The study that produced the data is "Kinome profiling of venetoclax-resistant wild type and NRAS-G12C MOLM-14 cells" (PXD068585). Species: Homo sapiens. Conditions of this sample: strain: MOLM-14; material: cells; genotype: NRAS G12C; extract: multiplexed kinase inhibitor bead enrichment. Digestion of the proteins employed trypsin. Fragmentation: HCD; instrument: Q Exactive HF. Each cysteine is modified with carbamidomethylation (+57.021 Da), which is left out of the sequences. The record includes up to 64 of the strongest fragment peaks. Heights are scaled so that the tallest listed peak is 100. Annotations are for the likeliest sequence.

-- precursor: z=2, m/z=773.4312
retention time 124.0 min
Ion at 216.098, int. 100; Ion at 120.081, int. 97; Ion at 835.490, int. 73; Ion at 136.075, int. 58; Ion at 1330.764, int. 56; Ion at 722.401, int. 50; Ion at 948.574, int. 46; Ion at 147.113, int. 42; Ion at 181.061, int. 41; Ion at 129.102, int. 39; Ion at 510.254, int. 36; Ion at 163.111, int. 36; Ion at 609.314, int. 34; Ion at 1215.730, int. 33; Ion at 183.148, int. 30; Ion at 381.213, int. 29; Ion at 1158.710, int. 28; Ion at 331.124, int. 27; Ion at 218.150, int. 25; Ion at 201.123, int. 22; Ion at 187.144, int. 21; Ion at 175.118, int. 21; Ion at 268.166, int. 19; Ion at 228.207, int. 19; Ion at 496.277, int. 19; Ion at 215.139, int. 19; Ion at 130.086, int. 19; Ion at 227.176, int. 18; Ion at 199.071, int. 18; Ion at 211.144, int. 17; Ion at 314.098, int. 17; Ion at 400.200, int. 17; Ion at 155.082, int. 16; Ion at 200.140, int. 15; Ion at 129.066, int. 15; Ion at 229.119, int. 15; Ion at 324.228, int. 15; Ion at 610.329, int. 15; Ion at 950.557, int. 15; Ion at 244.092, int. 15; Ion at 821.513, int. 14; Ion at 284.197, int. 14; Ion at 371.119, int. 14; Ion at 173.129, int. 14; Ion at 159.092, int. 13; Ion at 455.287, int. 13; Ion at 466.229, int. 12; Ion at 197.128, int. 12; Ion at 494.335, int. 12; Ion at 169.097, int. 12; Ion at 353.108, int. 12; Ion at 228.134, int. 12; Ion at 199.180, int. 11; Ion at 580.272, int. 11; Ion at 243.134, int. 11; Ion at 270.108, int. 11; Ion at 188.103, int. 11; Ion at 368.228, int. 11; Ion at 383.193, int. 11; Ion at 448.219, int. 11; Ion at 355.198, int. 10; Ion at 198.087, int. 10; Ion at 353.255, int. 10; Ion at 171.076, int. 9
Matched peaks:
147.113  y1
218.150  y2
381.213  y3
510.254  y4
722.401  y6
835.490  y7
948.574  y8
1158.710  y10
1215.730  y11
1330.764  y12
216.098  b2
331.124  b3
129.102  y1-H2O
130.086  y1-NH3
200.140  y2-H2O
201.123  y2-NH3
198.087  b2-H2O
199.071  b2-NH3
314.098  b3-NH3
371.119  b4-NH3
580.272  b6-H2O
188.103  a2
155.082  internal GP
183.148  internal PL-CO
199.180  internal LL-CO
211.144  internal PL
227.176  internal LL
229.119  internal VE
244.092  internal QD
268.166  internal GPL
270.108  internal DGP
324.228  internal PLL
383.193  internal DGPL
455.287  internal LIVE
136.075  imm Y
Best hit: SQDGPLLLIVEYAK (confidence 99%)
Modifications: none | Chemical formula: C71H116N16O22 | Theoretical neutral mass: 1544.8450 Da | Precursor error: +1.8 ppm | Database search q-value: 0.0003 | Protein match: Proto-oncogene tyrosine-protein kinase receptor Ret (RET, P07949) | Observed mass: 1544.848 Da